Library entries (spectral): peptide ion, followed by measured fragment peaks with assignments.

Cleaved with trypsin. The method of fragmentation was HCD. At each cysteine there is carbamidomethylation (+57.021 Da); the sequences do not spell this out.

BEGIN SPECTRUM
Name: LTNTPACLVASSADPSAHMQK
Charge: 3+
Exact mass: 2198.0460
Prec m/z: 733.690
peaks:
142.123	114,
152.107	37,
169.097	36 (internal PA),
171.076	68,
187.144	246 (a2),
188.103	112 (internal TN-CO),
197.129	31 (b2-H2O),
198.087	33 (internal TN-H2O),
215.139	164 (b2),
216.097	210 (internal TN),
232.075	28 (internal AC),
238.119	29,
258.144	26 (y2-NH3),
274.123	34 (internal CL),
275.171	30 (y2),
299.135	26 (internal TNT-H2O),
301.134	28,
311.172	81 (b3-H2O),
317.146	62 (internal TNT),
329.128	286 (internal PAC),
329.182	59 (b3),
351.203	60,
373.191	62 (internal CLV),
393.190	54 (internal PSAH),
399.699	190 (y7(2+)),
402.235	26 (a4),
406.213	100 (y3),
412.219	36 (b4-H2O),
414.220	77,
430.231	81 (b4),
442.211	245 (internal PACL),
513.290	62,
524.232	67 (internal PSAHM),
541.278	159 (internal PACLV),
543.268	192 (y4),
591.282	31,
612.317	103 (internal PACLVA),
614.310	115 (y5),
652.287	77 (internal PSAHMQ),
670.293	33,
701.337	90 (y6),
740.339	94 (b7-H2O),
758.354	86 (b7),
780.387	35 (y7-H2O),
798.392	1000 (y7),
800.387	132,
853.427	84 (b8-H2O),
854.418	86 (b8-NH3),
871.432	86 (b8),
885.425	142 (y17(2+)),
913.420	190 (y8),
915.438	25,
936.954	31,
972.449	89,
984.459	154 (y9),
1071.485	180 (y10),
1158.523	375 (y11),
1212.554	26,
1229.560	410 (y12),
1231.544	113,
1328.624	148 (y13),
1330.611	35,
1441.711	34 (y14),
1442.694	53
END SPECTRUM
How sure: 99%